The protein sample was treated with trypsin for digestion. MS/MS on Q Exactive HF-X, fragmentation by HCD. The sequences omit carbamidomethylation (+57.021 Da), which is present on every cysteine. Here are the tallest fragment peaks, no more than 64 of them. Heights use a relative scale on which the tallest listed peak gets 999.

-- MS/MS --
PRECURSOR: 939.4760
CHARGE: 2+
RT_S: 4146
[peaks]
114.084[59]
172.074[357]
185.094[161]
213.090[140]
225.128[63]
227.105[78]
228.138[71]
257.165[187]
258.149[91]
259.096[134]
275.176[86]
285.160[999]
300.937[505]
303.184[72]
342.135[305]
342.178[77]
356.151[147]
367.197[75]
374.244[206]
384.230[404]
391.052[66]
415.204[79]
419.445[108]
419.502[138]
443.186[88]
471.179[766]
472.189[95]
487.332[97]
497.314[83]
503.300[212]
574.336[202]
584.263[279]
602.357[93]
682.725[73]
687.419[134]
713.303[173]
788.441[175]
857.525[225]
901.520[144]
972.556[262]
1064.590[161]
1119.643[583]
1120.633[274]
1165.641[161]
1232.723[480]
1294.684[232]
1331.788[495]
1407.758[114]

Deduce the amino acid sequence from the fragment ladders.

The neutral mass of the precursor (m/z 939.4760, 2+) is 1876.937 Da.

y ions: C-terminus first, starting mass water plus a proton (19.018):
y2 275.176: +256.158 = tentatively K + Q, order unknown
y3 374.244: +99.068 = V
y4 487.332: +113.088 = L/I
y5 602.357: +115.025 = D
y6 788.441: +186.084 = W
y7 901.520: +113.079 = L/I
y8 1064.590: +163.070 = Y
y9 1165.641: +101.051 = T
y10 1294.684: +129.043 = E
y11 1407.758: +113.074 = L/I
From the end of the y ladder to the whole peptide (MH+): 470.19 = an unresolved gap

Stepping through the b ions from the N-terminus, beginning from a proton (1.007):
b2 213.090: +212.083 = tentatively D + P, order unknown
b3 342.135: +129.045 = E
b4 471.179: +129.044 = E
b5 584.263: +113.084 = L/I
b6 713.303: +129.040 = E

Together the steps give [212.083 Da]EELETYLWDLV[256.158 Da], with each open stretch written as its mass. Each L may be isoleucine.

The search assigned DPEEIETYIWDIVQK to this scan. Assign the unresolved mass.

212.083 Da is DP, whose residues add up to 212.080.
256.158 Da is QK, whose residues add up to 256.154.
Peptide mass: 1876.909 Da (calculated).

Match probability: 99%
Peak annotations:
a2: 185.094
b2: 213.090
y2-H2O: 257.165
y2-NH3: 258.149
y2: 275.176
b3: 342.135
int. PEE: 356.151
y3: 374.244
int. IWD: 415.204
b4: 471.179
y4: 487.332
b5: 584.263
y5: 602.357
b6: 713.303
y6: 788.441
y7: 901.520
y8: 1064.590
y9: 1165.641
y10: 1294.684
y11: 1407.758